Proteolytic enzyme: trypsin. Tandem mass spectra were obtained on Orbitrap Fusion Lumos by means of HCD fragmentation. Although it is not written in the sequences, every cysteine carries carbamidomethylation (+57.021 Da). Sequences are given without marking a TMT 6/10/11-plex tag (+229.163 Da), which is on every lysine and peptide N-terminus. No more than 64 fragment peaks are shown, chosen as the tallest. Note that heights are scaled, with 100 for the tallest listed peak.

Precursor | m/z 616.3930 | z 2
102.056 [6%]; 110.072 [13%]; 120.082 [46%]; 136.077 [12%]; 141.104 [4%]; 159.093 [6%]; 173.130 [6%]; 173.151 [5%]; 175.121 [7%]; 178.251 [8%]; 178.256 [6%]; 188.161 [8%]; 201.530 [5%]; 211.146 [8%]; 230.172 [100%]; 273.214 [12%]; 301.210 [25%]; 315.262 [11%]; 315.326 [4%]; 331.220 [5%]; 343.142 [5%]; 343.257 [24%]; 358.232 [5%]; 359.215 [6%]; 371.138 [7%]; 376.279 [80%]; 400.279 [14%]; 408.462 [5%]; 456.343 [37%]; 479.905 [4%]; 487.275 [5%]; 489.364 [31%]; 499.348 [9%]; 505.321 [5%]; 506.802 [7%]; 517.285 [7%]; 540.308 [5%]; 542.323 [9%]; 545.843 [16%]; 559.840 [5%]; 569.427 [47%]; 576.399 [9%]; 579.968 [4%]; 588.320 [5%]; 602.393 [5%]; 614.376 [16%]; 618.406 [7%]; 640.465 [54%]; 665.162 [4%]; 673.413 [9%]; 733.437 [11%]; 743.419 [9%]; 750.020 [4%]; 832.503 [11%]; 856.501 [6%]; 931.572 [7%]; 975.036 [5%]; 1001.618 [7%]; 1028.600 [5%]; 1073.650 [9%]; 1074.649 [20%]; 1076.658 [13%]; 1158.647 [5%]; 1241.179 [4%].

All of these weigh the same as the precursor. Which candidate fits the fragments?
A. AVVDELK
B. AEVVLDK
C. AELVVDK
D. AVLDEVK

A, peptide AVVDELK. For the b and y ions, the match counts are 12 for A, 4 for B, 4 for C and 6 for D.

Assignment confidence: 0.99
Peak labels: 376.279 -> y1+ +K, 489.364 -> y2+ +L, 618.406 -> y3+ +E, 733.437 -> y4+ +D, 832.503 -> y5+ +V, 931.572 -> y6+ +V, 301.210 -> b1+ +A, 400.279 -> b2+ +V, 499.348 -> b3+ +V, 614.376 -> b4+ +D, 743.419 -> b5+ +E, 856.501 -> b6+ +L, 273.214 -> a1+, 102.056 -> Imm-E, 230.172 -> cleaved tag